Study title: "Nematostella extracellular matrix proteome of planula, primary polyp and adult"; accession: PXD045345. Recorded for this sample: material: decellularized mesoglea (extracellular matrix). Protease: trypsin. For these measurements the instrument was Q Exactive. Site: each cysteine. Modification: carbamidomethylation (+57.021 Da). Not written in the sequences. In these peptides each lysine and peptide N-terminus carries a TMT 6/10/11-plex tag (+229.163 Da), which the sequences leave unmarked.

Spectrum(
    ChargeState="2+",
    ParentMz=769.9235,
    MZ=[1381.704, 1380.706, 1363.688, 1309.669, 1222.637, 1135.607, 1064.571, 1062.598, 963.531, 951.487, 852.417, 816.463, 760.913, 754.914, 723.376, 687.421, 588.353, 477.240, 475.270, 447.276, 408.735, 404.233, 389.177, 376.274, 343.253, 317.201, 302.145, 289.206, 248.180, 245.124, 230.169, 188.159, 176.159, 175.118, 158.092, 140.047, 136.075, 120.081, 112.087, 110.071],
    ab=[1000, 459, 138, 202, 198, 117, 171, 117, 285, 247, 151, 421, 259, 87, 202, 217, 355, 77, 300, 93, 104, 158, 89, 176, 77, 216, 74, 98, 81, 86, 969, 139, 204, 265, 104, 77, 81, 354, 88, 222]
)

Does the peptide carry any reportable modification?
No, none to report.

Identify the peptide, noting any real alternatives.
{"SSAIVEFVASGSR": 0.99}

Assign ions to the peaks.
- 112.09: imm(R-NH3)
- 120.08: imm(F)
- 158.09: y1-NH3
- 175.12: y1
- 230.17: tag ion
- 245.12: y2-NH3
- 289.21: a1
- 302.15: y3-NH3
- 317.20: b1
- 389.18: y4-NH3
- 404.23: b2
- 447.28: a3
- 475.27: b3
- 477.24: y5
- 588.35: b4
- 687.42: b5
- 723.38: y7
- 760.91: p-H2O++
- 816.46: b6
- 852.42: y8
- 951.49: y9
- 963.53: b7
- 1062.60: b8
- 1064.57: y10
- 1135.61: y11
- 1222.64: y12

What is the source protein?
Staphylococcal nuclease domain-containing protein 1 (NEMVEDRAFT_v1g183195, A7RXU0), residues 516 to 528.

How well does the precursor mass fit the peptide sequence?
The calculated m/z is 769.9224, so the error is +1.4 ppm.